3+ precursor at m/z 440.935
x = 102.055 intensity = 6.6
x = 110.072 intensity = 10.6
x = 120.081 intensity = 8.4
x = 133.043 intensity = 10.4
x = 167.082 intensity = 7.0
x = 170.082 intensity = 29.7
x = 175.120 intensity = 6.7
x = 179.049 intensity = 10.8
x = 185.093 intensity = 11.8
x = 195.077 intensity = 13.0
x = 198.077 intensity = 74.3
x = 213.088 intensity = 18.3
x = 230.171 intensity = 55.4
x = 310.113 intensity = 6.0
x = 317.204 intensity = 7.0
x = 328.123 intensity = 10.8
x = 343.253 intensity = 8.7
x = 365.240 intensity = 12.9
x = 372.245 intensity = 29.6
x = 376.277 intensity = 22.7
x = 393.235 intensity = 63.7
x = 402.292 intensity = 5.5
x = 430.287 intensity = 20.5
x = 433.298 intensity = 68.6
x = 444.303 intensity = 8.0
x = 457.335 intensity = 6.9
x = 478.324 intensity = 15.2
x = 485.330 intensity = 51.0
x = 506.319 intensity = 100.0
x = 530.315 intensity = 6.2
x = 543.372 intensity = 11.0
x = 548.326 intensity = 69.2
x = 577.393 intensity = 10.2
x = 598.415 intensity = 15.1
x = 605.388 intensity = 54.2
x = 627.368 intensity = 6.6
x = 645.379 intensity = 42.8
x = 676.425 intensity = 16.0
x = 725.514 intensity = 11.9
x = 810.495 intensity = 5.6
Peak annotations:
- 185.093: int PD-28
- 213.088: int PD
- 230.171: whole tag
- 365.240: a1
- 376.277: y1
- 393.235: b1
- 433.298: y2
- 478.324: a2
- 506.319: b2
- 530.315: y3-18
- 548.326: y3
- 577.393: a3
- 605.388: b3
- 627.368: y4-18
- 645.379: y4
- 676.425: b4
Top hit: [TMT6plex]-YLVAPDGK[TMT6plex] (99%)
Modified residues: a TMT 6/10/11-plex tag on the N-terminus and a TMT 6/10/11-plex tag on K8
Molecular formula: C56[13C]8H103N11[15N]2O16
Calculated monoisotopic mass: 1319.7855 Da
Explained intensity: 60%
Cleavages seen: 7 of 7
From protein: Glutathione peroxidase 7 (GPX7, Q96SL4)
Position in protein: 147-154
Observed mass: 1319.783 Da
Residues the ladder does not order: none

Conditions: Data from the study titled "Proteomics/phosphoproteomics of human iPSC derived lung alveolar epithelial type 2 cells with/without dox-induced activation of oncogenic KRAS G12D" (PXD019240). Sample species: Homo sapiens. Sample details: strain: iPSC line with NKX2-1 GFP and SFTPC tdTomato reporters; material: iPSC-derived alveolar epithelial type 2 cells; genotype: doxycycline-inducible KRAS G12D in AAVS1; extract: whole proteome; tmt mix: doxycycline vs vehicle. Proteolysis: trypsin. The experiment used Q Exactive HF-X as its mass spectrometer. Peaks come from MaxQuant's processed lists, in which most multiply charged fragments are given as 1+.